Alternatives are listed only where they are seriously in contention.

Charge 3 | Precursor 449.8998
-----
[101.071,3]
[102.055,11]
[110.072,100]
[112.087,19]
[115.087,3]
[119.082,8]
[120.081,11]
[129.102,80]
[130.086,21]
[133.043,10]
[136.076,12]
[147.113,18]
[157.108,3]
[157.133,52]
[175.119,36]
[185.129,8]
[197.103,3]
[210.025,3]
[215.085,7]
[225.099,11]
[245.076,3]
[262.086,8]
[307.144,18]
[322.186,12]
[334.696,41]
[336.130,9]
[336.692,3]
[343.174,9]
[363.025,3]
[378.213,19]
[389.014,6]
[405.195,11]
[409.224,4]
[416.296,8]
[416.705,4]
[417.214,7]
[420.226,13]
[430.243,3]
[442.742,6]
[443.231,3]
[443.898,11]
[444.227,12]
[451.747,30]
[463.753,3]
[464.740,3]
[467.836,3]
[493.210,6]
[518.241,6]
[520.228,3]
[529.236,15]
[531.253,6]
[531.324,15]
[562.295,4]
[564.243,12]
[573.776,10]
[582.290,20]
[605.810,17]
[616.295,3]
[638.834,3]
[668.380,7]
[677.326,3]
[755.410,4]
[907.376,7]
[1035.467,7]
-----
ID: ALKKDDEQLC[Carbamidomethyl]K
Estimated confidence: 90%
Other contenders: none
Modifications: carbamidomethylation on C10
Formula: C56H98N16O20S
Theoretical neutral mass: 1346.6864 Da
Precursor error: -6.5 ppm
Explained intensity: 39%
Backbone bonds with an ion: 8 of 10
Organism: Homo sapiens
Neutral mass: 1346.678 Da
Order taken from the database: E7-Q8
Peaks accounted for: 147.113 = y1, 307.144 = y2, 420.226 = y3, 677.326 = y5, 907.376 = y7, 1035.467 = y8, 518.241 = y8++, 582.290 = y9++, 638.834 = y10++, 185.129 = b2, 464.740 = b8++, 129.102 = y1-H2O, 130.086 = y1-NH3, 531.253 = y4-NH3, 573.776 = y9-NH3++, 157.133 = a2, 443.898 = p-H2O+++, 444.227 = p-NH3+++, 101.071 = imm. Q, 102.055 = imm. E, 133.043 = imm. C(cam)

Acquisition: Origin (species): Homo sapiens. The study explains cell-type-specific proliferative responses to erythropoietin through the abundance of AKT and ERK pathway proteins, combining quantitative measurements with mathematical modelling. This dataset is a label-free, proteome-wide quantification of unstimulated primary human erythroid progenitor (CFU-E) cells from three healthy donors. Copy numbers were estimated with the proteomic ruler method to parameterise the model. Conditions of this sample: strain: primary erythroid progenitor (CFU-E) cells; material: whole cell lysate; clinical group: healthy donor; treatment: unstimulated, growth factor deprived; method: label-free LC-MS/MS, Q Exactive. Proteolysis was carried out with trypsin. Fragmentation method: HCD.